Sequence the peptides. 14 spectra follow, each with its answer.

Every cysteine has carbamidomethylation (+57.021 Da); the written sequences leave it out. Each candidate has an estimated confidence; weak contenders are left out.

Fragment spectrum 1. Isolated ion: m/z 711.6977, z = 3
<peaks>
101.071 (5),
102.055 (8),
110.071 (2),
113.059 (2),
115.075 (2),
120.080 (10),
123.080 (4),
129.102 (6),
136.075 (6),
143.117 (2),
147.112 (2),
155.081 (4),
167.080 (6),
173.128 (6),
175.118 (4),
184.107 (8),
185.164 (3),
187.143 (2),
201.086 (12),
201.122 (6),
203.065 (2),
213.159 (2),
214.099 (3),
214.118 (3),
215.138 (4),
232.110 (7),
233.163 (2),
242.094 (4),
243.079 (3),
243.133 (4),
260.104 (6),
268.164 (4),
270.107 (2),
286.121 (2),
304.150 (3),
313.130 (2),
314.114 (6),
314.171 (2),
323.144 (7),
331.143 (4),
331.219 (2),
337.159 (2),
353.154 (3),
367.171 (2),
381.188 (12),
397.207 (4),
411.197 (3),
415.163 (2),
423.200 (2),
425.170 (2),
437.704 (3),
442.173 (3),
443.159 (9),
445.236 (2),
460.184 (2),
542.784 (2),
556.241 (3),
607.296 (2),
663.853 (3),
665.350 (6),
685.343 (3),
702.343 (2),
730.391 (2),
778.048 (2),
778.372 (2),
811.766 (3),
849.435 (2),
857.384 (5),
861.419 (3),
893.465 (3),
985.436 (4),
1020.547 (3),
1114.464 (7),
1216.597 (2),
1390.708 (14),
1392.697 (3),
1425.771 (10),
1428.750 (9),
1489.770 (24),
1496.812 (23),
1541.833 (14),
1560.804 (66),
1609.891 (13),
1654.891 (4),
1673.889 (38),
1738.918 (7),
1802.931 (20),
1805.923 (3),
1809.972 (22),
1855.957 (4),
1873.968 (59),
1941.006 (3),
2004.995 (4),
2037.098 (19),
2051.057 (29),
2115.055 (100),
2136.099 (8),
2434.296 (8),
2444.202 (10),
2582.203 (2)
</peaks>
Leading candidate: QMAEIAVNAVLTVADM[Oxidation]ERR
Confidence: 0.99
Modifications: oxidation on M16
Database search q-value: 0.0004
Assignments: y1 +R at 175.12; y2 +R at 331.22; y4 +M[Oxidation]E at 607.30; y4++ at 304.15; y12 at 1390.71; y13 +V at 1489.77; y14 +A at 1560.80; y15 +I at 1673.89; y16 +E at 1802.93; y17 +A at 1873.97; y18 +M at 2005.00; b2 +QM at 260.10; b3 +A at 331.14; b4 +E at 460.18; y5-NH3++ at 353.15; y13-CH4SO at 1425.77; y14-CH4SO at 1496.81; y15-CH4SO at 1609.89; y16-NH3++ at 893.47; y17-CH4SO at 1809.97; y17-H2O at 1855.96; y18-CH4SO at 1941.01; b2-H2O at 242.09; b2-NH3 at 243.08; b3-H2O at 313.13; b3-NH3 at 314.11; b4-H2O at 442.17; b4-NH3 at 443.16; b5-NH3 at 556.24; a1 at 101.07; a2 at 232.11; int(AEI) at 314.17; imm(E) at 102.06

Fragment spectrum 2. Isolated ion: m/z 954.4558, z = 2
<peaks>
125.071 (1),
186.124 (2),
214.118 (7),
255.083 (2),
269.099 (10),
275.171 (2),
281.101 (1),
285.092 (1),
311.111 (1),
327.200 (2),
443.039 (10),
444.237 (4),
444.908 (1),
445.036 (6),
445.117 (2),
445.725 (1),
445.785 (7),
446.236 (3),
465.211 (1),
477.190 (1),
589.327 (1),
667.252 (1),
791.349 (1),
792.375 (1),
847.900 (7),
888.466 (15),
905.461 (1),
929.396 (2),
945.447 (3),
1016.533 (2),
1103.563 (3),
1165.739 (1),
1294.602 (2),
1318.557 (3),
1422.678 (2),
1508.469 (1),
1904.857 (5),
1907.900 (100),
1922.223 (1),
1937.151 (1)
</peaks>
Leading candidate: NVLCSACSGQGGKSGAVQK
Confidence: 0.90
Modifications: only the fixed ones
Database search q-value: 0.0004
Assignments: y2 +QK at 275.17; y6 at 589.33; y11 at 1016.53; y12 +S at 1103.56; y16++ at 791.35; y17++ +L at 847.90; b2 +NV at 214.12; b3 +L at 327.20; a2 at 186.12; precursor-H2O++ at 945.45; precursor at 1907.90

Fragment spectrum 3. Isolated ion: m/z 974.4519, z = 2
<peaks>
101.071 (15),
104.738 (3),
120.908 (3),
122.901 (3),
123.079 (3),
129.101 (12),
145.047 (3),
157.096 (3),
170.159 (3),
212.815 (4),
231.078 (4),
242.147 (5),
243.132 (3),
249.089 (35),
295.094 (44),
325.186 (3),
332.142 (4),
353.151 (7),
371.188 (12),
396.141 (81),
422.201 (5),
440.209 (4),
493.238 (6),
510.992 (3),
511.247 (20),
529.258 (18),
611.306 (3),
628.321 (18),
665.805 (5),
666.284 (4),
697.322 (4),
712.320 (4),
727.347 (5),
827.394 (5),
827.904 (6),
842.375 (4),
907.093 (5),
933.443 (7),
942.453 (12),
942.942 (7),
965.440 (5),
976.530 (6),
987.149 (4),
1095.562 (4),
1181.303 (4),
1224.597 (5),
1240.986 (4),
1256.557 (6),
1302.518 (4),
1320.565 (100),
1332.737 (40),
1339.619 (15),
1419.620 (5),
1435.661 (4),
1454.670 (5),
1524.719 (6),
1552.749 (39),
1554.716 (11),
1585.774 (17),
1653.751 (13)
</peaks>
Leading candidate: ELQSAVPRDVEDGGVTM[Oxidation]E
Confidence: 0.90
Modifications: oxidation on M17
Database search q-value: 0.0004
Assignments: y2 +M[Oxidation]E at 295.09; y3 +T at 396.14; y12 at 1320.57; y13 +V at 1419.62; b2 +EL at 243.13; b3 +Q at 371.19; b5 +SA at 529.26; b6 +V at 628.32; b10 at 1095.56; b11 +E at 1224.60; b12 +D at 1339.62; b14++ +GG at 727.35; b15 +V at 1552.75; b16++ +T at 827.39; y3-CH4SO at 332.14; y12-CH4SO at 1256.56; b4-H2O at 440.21; b5-H2O at 511.25; b6-NH3 at 611.31; b14-H2O at 1435.66; precursor-H2O++ at 965.44; int(GV-CO) at 129.10; int(GV) at 157.10; int(TM[Oxidation]-H2O) at 231.08; int(LQ) at 242.15; int(TM[Oxidation]) at 249.09; int(PRDVED) at 712.32; imm(Q) at 101.07

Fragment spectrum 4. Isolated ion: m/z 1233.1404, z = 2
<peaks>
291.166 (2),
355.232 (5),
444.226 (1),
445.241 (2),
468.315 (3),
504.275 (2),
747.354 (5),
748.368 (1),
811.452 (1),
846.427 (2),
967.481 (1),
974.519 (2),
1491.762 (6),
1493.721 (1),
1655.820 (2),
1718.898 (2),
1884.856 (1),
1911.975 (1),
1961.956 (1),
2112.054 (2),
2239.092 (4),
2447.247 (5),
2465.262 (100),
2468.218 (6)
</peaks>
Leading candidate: IIQLLDDYPKCFIVGADNVGSK
Confidence: 0.90
Modifications: only the fixed ones
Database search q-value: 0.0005
Assignments: y3 +GSK at 291.17; y5 +NV at 504.28; y8 +GAD at 747.35; y9 +V at 846.43; y14 at 1491.76; y17 +DDY at 1884.86; y20 +QLL at 2239.09; b3 +IIQ at 355.23; b4 +L at 468.32; b7 +LDD at 811.45; b8 +Y at 974.52; b14 at 1718.90; b17 +GAD at 1961.96; precursor at 2465.26

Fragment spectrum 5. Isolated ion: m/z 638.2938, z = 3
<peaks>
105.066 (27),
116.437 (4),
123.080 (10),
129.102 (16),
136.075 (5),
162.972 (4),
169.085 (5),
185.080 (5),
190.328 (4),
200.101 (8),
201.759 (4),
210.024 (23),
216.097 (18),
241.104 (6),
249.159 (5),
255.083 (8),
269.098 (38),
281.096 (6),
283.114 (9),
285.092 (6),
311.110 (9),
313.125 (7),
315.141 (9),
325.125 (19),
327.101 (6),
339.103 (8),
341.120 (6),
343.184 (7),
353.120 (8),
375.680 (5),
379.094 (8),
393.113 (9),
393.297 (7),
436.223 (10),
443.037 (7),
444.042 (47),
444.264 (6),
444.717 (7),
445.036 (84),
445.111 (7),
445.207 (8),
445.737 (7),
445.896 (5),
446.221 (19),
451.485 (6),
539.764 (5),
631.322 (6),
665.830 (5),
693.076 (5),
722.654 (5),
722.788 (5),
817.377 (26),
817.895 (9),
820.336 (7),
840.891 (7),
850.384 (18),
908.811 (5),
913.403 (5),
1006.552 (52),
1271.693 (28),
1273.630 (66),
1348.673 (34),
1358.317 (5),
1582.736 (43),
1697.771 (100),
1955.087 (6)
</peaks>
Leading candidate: SQDSM[Oxidation]SSDTARTSPVTAR
Confidence: 0.90
Modifications: oxidation on M5
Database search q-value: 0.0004
Assignments: y8++ at 444.26; y12++ at 631.32; y13 +S at 1348.67; y15 +SM[Oxidation] at 1582.74; y16 +D at 1697.77; y17++ +Q at 913.40; b2 +SQ at 216.10; y13-H2O++ at 665.83; y16-NH3++ at 840.89

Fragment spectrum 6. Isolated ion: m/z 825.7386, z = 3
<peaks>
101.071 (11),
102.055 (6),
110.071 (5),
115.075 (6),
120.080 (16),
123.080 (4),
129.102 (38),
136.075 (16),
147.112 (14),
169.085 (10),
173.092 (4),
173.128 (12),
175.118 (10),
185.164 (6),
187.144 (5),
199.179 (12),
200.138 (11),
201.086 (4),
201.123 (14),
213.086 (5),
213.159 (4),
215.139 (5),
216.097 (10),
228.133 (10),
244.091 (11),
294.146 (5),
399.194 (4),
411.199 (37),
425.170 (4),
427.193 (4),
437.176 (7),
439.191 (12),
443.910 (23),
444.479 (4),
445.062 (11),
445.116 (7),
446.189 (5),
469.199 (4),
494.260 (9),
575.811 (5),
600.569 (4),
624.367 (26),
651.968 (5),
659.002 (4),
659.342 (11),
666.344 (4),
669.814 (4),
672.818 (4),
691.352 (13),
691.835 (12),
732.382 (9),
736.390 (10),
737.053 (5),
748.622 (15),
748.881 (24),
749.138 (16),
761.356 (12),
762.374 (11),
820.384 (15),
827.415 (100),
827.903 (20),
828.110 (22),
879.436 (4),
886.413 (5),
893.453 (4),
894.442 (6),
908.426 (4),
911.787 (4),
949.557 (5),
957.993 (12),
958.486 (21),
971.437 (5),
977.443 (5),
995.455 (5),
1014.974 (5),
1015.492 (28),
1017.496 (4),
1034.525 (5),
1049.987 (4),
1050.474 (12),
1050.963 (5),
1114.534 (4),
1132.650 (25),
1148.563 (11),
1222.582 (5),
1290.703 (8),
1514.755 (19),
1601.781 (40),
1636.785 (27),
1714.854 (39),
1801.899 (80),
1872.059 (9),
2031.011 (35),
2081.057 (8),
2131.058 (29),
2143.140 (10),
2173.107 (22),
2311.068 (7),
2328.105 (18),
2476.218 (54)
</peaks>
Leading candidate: [Acetyl]-STNTDLSLSSYDEGQGSKFIRK
Confidence: 0.90
Modifications: acetylation on the N-terminus
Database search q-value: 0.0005
Assignments: y1 +K at 147.11; y13 at 1514.76; y14 +S at 1601.78; y15 +L at 1714.85; y16 +S at 1801.90; y17++ +L at 957.99; y19 +TD at 2131.06; b4 at 446.19; y1-H2O at 129.10; y3-NH3++ at 200.14; y13-H2O++ at 748.88; y20-NH3++ at 1114.53; b2-H2O at 213.09; b21-H2O at 2311.07; a1 at 102.06; imm(Q) at 101.07; imm(F) at 120.08; imm(Y) at 136.08; y17++ 13C at 958.49

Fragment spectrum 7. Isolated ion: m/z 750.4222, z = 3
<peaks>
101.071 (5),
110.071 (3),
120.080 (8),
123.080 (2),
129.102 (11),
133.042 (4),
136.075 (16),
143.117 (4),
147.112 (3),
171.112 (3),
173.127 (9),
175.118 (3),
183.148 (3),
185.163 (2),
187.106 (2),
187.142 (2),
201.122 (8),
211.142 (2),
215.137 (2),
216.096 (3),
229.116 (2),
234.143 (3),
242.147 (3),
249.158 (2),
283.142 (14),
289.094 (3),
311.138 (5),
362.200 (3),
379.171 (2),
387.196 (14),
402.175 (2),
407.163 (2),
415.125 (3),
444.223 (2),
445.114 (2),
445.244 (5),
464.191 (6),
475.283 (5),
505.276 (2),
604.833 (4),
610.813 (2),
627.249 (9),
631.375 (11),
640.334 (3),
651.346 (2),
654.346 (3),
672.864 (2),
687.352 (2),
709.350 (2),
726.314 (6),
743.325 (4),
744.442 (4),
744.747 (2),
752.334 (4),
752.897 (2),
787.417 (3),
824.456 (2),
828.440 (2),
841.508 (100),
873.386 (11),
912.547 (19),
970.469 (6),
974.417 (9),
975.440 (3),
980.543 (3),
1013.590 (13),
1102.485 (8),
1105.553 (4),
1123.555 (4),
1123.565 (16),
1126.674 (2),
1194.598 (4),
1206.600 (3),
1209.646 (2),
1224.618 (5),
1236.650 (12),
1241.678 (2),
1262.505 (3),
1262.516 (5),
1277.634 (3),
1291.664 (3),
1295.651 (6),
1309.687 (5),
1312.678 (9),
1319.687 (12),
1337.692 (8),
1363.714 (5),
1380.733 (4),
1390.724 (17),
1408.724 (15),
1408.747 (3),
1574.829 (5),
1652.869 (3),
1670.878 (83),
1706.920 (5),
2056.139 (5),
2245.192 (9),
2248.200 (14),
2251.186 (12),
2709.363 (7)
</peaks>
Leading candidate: TVNHEKLSVDLTAPLGVLQSK
Confidence: 0.99
Modifications: none
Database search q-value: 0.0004
Assignments: y1 +K at 147.11; y2 +S at 234.14; y3 +Q at 362.20; y4 +L at 475.28; y6 +GV at 631.38; y8 +PL at 841.51; y9 +A at 912.55; y10 +T at 1013.59; y11 +L at 1126.67; b2 +TV at 201.12; b6 at 709.35; b10 at 1123.57; b11 +L at 1236.65; b12 +T at 1337.69; b13 +A at 1408.75; y1-H2O at 129.10; b10-H2O at 1105.55; b12-H2O at 1319.69; b13-H2O at 1390.72; a2 at 173.13; a13 at 1380.73; precursor-NH3+++ at 744.75; imm(Q) at 101.07; imm(H) at 110.07

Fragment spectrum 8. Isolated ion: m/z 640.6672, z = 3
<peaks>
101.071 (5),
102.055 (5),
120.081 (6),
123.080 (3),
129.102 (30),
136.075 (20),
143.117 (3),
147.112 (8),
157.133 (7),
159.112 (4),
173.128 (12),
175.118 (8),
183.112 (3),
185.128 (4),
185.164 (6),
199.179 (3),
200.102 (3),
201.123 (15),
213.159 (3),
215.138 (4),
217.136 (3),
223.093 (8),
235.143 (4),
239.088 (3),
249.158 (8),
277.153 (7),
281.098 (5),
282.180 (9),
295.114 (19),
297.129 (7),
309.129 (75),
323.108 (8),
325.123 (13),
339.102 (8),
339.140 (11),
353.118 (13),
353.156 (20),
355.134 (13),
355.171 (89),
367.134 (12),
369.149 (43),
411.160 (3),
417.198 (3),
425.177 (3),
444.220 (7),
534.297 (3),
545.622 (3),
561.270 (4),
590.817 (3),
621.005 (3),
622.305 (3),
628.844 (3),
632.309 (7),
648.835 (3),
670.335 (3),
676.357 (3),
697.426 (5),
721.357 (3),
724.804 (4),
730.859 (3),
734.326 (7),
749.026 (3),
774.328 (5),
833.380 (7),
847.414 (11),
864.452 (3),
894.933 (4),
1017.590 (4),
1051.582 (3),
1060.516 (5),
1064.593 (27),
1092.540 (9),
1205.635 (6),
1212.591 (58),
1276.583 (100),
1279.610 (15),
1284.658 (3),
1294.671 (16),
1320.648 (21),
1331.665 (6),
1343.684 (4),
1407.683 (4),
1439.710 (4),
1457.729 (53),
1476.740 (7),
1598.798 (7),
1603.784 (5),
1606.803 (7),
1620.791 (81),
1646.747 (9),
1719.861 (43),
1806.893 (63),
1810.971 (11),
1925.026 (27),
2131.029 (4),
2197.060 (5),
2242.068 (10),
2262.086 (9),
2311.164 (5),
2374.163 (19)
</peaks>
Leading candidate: ISVYYNESSSKKYVPR
Confidence: 0.99
Modifications: none
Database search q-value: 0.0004
Assignments: y1 +R at 175.12; y4 +YVP at 534.30; y9 at 1051.58; y10++ +E at 590.82; y11 +N at 1294.67; y12 +Y at 1457.73; y13 +Y at 1620.79; y14 +V at 1719.86; y15 +S at 1806.89; b2 +IS at 201.12; y12-H2O at 1439.71; b2-H2O at 183.11; b3-H2O at 282.18; a2 at 173.13; imm(E) at 102.06; imm(Y) at 136.08

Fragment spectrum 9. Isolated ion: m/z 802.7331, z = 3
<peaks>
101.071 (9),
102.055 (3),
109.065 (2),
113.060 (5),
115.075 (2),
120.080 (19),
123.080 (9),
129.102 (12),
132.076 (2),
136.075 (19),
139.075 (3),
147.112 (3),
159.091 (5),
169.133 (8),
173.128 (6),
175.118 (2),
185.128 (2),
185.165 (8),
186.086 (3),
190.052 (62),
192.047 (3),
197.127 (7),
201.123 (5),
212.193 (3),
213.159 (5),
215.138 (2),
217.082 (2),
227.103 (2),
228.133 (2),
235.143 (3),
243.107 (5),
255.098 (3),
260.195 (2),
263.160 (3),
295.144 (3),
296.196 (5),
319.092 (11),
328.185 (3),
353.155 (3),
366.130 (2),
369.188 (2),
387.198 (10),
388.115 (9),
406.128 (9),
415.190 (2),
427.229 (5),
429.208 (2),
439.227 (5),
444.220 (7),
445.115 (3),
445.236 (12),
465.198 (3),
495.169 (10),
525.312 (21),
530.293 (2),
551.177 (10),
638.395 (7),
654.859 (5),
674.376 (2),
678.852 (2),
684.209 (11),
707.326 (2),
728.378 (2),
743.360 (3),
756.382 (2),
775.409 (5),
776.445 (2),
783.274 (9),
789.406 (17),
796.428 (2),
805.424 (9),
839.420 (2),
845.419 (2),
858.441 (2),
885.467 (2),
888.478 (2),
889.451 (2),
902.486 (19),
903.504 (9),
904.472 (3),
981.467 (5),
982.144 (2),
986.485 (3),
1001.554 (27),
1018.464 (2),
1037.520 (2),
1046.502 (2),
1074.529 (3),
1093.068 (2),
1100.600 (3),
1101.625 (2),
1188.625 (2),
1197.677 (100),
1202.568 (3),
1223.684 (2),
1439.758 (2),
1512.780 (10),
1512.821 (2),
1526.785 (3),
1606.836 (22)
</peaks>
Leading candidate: [Acetyl]-M[Oxidation]ESYDVIANQPVVIDNGSGVIK
Confidence: 0.99
Modifications: acetylation on the N-terminus and oxidation on M1
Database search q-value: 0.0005
Assignments: y1 +K at 147.11; y2 +I at 260.20; y7 at 674.38; y8 +D at 789.41; y9 +I at 902.49; y10 +V at 1001.55; y11 +V at 1100.60; y12 +P at 1197.68; y14 +NQ at 1439.76; b1 +[Acetyl]-M[Oxidation] at 190.05; b2 +E at 319.09; b3 +S at 406.13; b5 +YD at 684.21; b6 +V at 783.27; y1-H2O at 129.10; y9-NH3 at 885.47; y13-NH3++ at 654.86; y16-NH3 at 1606.84; b2-CH4SO at 255.10; b3-H2O at 388.12; b4-H2O at 551.18; int(PV-CO) at 169.13; int(IA) at 185.13; int(VI-CO) at 185.17; int(AN) at 186.09; int(PV) at 197.13; int(VI) at 213.16; int(ES) at 217.08; int(NQ) at 243.11; int(PVV) at 296.20; int(DVI) at 328.19; int(IANQ) at 427.23; int(NQPV) at 439.23; int(ESYD) at 495.17; imm(Q) at 101.07; imm(E) at 102.06; imm(Y) at 136.08

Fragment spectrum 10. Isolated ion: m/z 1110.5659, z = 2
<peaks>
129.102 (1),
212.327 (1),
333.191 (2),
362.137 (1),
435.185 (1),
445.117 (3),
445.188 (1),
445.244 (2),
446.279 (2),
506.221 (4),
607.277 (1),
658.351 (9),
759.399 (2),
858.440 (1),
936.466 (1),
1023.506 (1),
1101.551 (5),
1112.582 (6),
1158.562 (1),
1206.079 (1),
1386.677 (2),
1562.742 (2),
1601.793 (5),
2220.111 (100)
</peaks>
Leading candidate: ATFDAISKTYSYLTPDLWK
Confidence: 0.90
Modifications: none
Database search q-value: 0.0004
Assignments: y2 +WK at 333.19; y5 +PDL at 658.35; y6 +T at 759.40; y11 at 1386.68; b4 at 435.19; b5 +A at 506.22; y1-H2O at 129.10; precursor-H2O++ at 1101.55; precursor at 2220.11

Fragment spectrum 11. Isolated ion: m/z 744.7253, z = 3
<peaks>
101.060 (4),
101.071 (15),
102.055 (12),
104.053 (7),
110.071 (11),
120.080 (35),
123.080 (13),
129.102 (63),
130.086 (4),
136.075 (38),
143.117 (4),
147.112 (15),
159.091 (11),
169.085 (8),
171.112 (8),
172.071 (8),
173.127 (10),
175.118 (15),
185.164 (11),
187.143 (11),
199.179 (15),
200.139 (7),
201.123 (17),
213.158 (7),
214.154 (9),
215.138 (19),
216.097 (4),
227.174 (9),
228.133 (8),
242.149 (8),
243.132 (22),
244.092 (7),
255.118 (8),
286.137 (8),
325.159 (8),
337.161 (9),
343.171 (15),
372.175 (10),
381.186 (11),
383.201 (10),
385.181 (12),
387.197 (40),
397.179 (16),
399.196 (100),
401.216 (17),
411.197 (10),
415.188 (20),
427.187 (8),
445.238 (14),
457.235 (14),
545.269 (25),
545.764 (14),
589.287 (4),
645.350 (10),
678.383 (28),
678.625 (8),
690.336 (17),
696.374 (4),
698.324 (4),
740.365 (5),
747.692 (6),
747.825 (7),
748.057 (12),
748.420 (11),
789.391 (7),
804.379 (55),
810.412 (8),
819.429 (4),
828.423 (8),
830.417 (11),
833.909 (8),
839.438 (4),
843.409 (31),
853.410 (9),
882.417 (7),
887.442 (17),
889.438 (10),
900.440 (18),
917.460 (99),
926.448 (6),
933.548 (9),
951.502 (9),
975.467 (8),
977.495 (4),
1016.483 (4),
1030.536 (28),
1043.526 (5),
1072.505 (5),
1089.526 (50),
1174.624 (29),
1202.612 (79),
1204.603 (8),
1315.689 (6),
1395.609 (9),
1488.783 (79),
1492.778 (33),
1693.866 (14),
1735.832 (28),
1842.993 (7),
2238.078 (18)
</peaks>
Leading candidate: EAVRYINENLIINTDELGR
Confidence: 0.90
Modifications: none
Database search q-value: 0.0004
Assignments: y1 +R at 175.12; y5 at 589.29; y6 +T at 690.34; y7 +N at 804.38; y8 +I at 917.46; y9 +I at 1030.54; b8 at 975.47; b9 +N at 1089.53; b9++ at 545.27; b10 +L at 1202.61; b11 +I at 1315.69; y4-NH3 at 457.24; y6-NH3++ at 337.16; y8-NH3 at 900.44; y18-NH3++ at 1043.53; b7-H2O at 828.42; b9-NH3 at 1072.51; a1 at 102.06; imm(Y) at 136.08

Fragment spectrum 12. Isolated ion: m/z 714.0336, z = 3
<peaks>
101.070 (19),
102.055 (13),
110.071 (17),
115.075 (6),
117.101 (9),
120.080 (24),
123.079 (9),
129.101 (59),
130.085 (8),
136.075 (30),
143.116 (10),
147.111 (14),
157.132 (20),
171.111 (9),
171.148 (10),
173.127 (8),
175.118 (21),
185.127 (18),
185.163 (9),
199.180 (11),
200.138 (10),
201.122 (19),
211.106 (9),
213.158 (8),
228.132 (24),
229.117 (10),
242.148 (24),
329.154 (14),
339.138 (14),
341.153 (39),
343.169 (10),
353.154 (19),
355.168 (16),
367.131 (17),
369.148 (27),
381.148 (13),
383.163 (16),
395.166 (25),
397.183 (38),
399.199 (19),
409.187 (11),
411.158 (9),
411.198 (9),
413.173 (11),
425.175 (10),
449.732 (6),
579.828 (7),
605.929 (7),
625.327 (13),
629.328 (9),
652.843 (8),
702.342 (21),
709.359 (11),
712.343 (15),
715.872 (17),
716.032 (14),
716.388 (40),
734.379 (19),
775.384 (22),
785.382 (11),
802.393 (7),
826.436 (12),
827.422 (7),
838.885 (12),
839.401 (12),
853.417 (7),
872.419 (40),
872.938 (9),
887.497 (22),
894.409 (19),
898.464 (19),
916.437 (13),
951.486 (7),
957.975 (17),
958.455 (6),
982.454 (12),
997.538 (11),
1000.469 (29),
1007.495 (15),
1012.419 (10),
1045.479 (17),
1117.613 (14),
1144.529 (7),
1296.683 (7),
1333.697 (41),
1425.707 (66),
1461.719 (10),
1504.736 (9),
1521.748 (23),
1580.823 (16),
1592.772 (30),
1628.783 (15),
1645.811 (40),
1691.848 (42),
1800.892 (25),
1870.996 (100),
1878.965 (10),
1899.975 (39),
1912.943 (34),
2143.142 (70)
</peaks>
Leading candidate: VQNM[Oxidation]ALYADVSGKQFPVTR
Confidence: 0.90
Modifications: oxidation on M4
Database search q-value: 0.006
Assignments: y1 +R at 175.12; y12++ at 652.84; y13++ +Y at 734.38; y14 +L at 1580.82; y15++ +A at 826.44; y17 +NM[Oxidation] at 1912.94; b2 +VQ at 228.13; b14 at 1521.75; b2-NH3 at 211.11; b9-CH4SO at 958.46; a2 at 200.14; imm(Q) at 101.07; imm(F) at 120.08; imm(Y) at 136.08

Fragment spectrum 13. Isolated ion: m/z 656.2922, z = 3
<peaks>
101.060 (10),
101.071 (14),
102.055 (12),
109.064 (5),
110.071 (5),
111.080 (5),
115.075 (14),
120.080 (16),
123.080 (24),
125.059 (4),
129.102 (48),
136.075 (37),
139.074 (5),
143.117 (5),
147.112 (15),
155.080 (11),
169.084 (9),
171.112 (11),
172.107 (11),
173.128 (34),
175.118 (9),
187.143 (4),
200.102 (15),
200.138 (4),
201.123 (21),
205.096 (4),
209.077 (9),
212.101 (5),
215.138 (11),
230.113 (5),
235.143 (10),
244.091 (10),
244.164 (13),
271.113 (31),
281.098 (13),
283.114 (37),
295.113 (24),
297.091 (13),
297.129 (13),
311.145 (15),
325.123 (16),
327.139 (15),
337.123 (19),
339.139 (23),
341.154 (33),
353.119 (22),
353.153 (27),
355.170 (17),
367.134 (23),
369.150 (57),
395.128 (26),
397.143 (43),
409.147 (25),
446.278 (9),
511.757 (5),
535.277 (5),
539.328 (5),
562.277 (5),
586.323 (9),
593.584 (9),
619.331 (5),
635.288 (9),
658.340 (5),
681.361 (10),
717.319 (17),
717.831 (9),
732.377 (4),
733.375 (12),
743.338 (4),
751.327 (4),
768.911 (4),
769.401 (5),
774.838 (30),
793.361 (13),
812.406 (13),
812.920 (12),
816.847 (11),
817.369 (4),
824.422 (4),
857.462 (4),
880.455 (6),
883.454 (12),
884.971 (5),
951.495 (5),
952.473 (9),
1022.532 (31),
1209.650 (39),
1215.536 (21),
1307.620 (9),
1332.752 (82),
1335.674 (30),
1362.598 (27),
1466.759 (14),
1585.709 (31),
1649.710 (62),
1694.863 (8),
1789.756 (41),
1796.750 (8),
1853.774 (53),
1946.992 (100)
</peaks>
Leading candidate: LGM[Oxidation]TDAFGGRADFSGM[Oxidation]SSK
Confidence: 0.90
Modifications: oxidation on M3 and oxidation on M16
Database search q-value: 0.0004
Assignments: y1 +K at 147.11; y12 at 1215.54; y13 +F at 1362.60; y14++ +A at 717.32; y15++ +D at 774.84; y16 +T at 1649.71; y17 +M[Oxidation] at 1796.75; y18 +G at 1853.77; b2 +LG at 171.11; y1-H2O at 129.10; y2-NH3++ at 109.06; y16-CH4SO at 1585.71; y16-NH3++ at 816.85; a2 at 143.12; imm(F) at 120.08

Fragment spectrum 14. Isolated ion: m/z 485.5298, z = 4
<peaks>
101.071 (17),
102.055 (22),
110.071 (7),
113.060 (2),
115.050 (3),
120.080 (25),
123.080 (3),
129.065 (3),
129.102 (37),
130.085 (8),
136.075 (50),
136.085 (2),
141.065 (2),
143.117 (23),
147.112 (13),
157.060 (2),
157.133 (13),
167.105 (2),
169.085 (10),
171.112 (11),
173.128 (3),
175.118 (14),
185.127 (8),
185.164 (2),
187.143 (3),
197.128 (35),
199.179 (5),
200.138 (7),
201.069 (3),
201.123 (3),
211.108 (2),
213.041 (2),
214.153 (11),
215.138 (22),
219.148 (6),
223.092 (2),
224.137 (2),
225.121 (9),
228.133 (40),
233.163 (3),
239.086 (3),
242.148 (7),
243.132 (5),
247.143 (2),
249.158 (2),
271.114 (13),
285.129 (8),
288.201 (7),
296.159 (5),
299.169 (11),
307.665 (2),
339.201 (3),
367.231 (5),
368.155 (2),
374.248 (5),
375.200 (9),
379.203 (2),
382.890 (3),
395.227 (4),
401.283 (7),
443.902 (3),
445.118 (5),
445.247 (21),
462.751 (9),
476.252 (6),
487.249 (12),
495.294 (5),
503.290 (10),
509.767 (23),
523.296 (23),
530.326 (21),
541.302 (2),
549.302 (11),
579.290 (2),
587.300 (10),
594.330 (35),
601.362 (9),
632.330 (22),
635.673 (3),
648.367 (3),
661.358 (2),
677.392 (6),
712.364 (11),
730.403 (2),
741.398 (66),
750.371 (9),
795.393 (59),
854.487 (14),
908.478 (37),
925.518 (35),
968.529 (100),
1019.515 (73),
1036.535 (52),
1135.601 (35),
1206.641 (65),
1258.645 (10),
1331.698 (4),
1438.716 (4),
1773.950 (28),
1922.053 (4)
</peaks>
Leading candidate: QAGQIKKLEVNEAELLR
Confidence: 0.90
Modifications: none
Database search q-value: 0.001
Assignments: y1 +R at 175.12; y2 +L at 288.20; y3 +L at 401.28; y4 +E at 530.33; y5 +A at 601.36; y6 +E at 730.40; y11-H2O++ at 648.37; b4-NH3 at 368.16; b12-NH3++ at 661.36; a1 at 101.07; imm(E) at 102.06

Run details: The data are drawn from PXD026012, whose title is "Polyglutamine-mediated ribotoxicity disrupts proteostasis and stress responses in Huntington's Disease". Species in the dataset: Homo sapiens and Mus musculus. Digestion enzyme: trypsin. Where isotope peaks gave a fragment's charge, it was converted to its singly charged m/z.